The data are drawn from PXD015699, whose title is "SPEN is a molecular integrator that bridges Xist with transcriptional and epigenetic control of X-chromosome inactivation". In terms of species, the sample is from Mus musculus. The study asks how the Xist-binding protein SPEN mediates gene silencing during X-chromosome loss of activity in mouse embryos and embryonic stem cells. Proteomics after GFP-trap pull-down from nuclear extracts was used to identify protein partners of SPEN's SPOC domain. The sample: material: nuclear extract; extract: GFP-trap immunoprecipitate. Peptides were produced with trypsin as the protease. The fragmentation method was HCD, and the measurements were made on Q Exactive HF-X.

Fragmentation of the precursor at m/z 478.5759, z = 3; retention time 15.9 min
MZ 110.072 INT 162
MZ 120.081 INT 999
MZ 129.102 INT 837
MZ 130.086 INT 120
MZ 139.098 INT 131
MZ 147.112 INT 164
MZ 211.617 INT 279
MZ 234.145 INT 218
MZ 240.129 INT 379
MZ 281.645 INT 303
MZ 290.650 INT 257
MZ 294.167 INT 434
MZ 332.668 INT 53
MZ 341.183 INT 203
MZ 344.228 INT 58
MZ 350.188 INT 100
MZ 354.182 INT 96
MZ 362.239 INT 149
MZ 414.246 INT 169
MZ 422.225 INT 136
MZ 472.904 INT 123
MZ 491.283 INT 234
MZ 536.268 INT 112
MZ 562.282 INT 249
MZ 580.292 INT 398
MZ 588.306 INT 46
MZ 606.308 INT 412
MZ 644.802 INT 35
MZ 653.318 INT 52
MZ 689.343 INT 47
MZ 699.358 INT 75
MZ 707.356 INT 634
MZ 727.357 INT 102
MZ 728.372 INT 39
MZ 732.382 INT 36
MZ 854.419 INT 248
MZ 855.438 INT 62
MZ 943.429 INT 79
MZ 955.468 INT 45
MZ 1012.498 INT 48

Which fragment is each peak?
y1 +K 147.11 | y2 +S 234.15 | y3 +K 362.24 | y4 +E 491.28 | y5 +D 606.31 | y6 +T 707.36 | y6++ 354.18 | y7 +F 854.42 | y8 +T 955.47 | y9 +G 1012.50 | b2 +RH 294.17 | b3 +Q 422.23 | b3++ 211.62 | b4++ +G 240.13 | b5 +T 580.29 | b5++ 290.65 | b6 +F 727.36 | b8 +TD 943.43 | y1-H2O 129.10 | y1-NH3 130.09 | y3-H2O 344.23 | y6-H2O 689.34 | b5-H2O 562.28 | b5-H2O++ 281.65 | precursor-NH3+++ 472.90 | imm(H) 110.07 | imm(F) 120.08

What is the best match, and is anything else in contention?
- RHQGTFTDEKSK (prob. 99%)

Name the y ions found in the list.
y1, y2, y3, y4, y5, y6, y7, y8 and y9.

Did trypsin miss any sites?
2 skipped, after R1 and K10.

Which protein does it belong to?
SWI/SNF complex subunit SMARCC1 (Smarcc1, P97496), residues 189 to 200.

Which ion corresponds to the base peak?
Identity of m/z 120.081: imm(F) - the immonium ion of phenylalanine.